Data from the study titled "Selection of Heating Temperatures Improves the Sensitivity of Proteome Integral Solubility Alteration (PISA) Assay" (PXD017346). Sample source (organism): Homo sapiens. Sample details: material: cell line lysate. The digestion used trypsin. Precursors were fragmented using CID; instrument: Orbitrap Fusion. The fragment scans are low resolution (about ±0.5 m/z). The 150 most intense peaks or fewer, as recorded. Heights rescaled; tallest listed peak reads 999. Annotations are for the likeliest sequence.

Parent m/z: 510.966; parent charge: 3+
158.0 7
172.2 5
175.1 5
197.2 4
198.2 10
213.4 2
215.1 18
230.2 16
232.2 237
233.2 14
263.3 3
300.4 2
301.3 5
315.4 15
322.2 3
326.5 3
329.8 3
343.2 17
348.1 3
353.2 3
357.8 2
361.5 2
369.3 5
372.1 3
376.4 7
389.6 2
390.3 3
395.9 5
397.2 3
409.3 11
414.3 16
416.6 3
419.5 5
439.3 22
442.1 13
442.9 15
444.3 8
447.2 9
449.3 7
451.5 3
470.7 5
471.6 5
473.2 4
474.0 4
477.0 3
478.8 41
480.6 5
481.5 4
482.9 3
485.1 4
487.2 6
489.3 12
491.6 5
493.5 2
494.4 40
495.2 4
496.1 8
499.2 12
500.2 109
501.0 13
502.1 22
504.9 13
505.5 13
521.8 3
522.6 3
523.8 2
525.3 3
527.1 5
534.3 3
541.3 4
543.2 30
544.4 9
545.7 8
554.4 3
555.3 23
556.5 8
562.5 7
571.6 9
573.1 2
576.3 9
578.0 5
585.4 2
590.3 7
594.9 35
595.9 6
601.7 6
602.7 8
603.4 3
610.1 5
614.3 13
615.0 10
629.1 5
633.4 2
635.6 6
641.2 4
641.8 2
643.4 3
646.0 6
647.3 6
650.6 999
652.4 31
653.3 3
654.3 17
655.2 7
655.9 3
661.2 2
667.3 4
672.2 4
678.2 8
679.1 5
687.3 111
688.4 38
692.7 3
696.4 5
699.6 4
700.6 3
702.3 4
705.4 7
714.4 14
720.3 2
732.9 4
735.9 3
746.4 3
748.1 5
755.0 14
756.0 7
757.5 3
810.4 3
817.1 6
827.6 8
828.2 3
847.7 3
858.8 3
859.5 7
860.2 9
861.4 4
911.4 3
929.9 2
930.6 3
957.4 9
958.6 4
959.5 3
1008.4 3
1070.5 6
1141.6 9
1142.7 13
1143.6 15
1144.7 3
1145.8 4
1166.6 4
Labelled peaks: y2 = 232.2; y8^2 = 439.3; y11^2 = 594.9; b3 = 555.3; b10^2 = 650.6; b3 M+1 = 556.5
Proposed peptides:
1. (+229.16)-IVIVPSLNPDGR, carrying a sodium ion in place of a proton (+21.982 Da) at an undetermined site (confidence 90%)
Organism: Homo sapiens; Observed mass: 1529.876 Da